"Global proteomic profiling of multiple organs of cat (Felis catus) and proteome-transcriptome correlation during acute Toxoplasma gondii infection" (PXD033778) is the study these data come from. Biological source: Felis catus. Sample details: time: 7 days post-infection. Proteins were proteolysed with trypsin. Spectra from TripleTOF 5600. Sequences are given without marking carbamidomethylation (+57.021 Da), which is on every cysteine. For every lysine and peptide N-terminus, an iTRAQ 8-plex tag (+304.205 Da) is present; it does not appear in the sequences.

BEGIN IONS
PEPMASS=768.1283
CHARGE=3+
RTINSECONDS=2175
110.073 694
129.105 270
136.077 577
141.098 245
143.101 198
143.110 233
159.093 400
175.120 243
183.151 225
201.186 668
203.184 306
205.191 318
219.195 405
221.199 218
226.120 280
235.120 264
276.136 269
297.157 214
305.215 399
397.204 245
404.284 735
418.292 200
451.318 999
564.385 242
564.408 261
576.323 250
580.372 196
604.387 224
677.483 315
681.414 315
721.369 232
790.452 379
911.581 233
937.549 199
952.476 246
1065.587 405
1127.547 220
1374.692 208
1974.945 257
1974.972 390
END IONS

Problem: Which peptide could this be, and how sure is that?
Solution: VLSGEFQIVNPHLLK (confidence 0.99)

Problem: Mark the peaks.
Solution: y1 451.318, y2 564.408, y3 677.483, y5 911.581, b1 404.284, b3 604.387, b5 790.452, b7 1065.587, H immonium 110.073

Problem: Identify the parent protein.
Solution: Ribonucleoside-diphosphate reductase (RRM1, A0ABI7ZNT6), residues 629 to 643.

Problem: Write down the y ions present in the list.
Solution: y1, y2, y3 and y5.

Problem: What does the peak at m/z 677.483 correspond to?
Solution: What appears at m/z 677.483 is y3, namely the last 3 residues (LLK), charge 1+.